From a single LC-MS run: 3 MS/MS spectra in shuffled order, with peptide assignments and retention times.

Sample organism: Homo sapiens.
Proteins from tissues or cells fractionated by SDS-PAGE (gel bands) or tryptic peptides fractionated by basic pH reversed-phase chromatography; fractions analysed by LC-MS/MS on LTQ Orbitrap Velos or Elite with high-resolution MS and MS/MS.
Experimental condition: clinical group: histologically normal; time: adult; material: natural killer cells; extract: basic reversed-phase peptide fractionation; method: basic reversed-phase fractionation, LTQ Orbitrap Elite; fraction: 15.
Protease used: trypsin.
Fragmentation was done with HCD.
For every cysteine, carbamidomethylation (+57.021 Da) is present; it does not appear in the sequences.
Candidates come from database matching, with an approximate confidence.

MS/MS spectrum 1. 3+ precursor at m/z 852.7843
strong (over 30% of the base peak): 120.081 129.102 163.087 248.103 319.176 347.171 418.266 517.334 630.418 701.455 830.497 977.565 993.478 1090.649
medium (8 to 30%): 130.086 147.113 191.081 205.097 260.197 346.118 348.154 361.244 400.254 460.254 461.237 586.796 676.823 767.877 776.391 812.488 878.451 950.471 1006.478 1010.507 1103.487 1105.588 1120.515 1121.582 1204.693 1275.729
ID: (+43.01)-FGVLFRDDKCANLFEALVGTLK (99%)
Assignments: 977.57 -> y(9) | 248.10 -> b(2) | 418.27 -> y(4) | 347.17 -> b(3) | 163.09 -> a(1) | 830.50 -> y(8) | 129.10 -> y(1)-H2O | 120.08 -> F immonium | 701.46 -> y(7) | 517.33 -> y(5) | 319.18 -> a(3) | 993.48 -> b(8) | 630.42 -> y(6) | 1090.65 -> y(10) | 260.20 -> y(2) | 147.11 -> y(1) | 191.08 -> b(1) | 130.09 -> y(1)-NH3 | 348.15 -> FEA internal | 676.82 -> b(11)++ | 1121.58 -> b(9) | 878.45 -> b(7) | 400.25 -> y(4)-H2O | 346.12 -> CAN internal | 361.24 -> y(3) | 461.24 -> LFEA internal | 1105.59 -> y(19)++ | 1204.69 -> y(11) | 812.49 -> y(8)-H2O | 460.25 -> b(4) | 1275.73 -> y(12)
Elution time: 76.9 minutes

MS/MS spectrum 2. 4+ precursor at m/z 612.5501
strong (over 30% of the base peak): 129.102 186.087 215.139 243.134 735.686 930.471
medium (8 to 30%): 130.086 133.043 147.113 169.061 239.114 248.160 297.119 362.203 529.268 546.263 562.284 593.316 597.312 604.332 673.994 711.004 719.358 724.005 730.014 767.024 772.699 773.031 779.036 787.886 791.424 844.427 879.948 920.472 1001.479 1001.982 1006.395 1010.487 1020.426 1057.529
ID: LEGQCTALHHDKHETKAENTK (99%)
Assignments: 215.14 -> a(2) | 243.13 -> b(2) | 129.10 -> y(1)-H2O | 930.47 -> y(16)++ | 186.09 -> GQ internal | 735.69 -> y(19)+++ | 791.42 -> y(7) | 719.36 -> y(12)++ | 787.89 -> y(13)++ | 879.95 -> y(15)++ | 562.28 -> y(5) | 529.27 -> y(9)++ | 920.47 -> y(8) | 147.11 -> y(1) | 593.32 -> y(10)++ | 1057.53 -> y(9) | 673.99 -> y(17)+++ | 362.20 -> y(3) | 1001.98 -> y(17)-NH3++ | 844.43 -> y(14)++ | 133.04 -> C(cam) immonium | 248.16 -> y(2) | 130.09 -> y(1)-NH3 | 1001.48 -> y(17)-H2O++
Elution time: 8.3 minutes

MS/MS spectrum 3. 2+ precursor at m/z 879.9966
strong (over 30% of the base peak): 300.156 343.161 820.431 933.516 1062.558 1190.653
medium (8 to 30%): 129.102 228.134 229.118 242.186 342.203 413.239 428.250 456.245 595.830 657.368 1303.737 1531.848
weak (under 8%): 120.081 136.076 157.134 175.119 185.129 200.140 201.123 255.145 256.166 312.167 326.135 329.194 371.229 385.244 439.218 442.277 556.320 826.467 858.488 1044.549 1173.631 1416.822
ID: (+43.01)-AIDLLKEIYTNLGPR (99%)
Assignments: 343.16 -> b(3) | 1062.56 -> y(9) | 1190.65 -> y(10) | 933.52 -> y(8) | 820.43 -> y(7) | 456.25 -> b(4) | 1303.74 -> y(11) | 228.13 -> b(2) | 229.12 -> ID internal | 657.37 -> y(6) | 342.20 -> IDL internal | 595.83 -> y(10)++ | 242.19 -> LK internal | 428.25 -> a(4) | 1531.85 -> y(13) | 329.19 -> y(3) | 1416.82 -> y(12) | 556.32 -> y(5) | 1044.55 -> y(9)-H2O | 201.12 -> ID-CO internal | 312.17 -> y(3)-NH3 | 371.23 -> LKE internal | 826.47 -> b(7) | 442.28 -> y(4) | 175.12 -> y(1) | 255.15 -> y(2)-NH3 | 136.08 -> Y immonium | 1173.63 -> y(10)-NH3 | 200.14 -> a(2)
Elution time: 77.4 minutes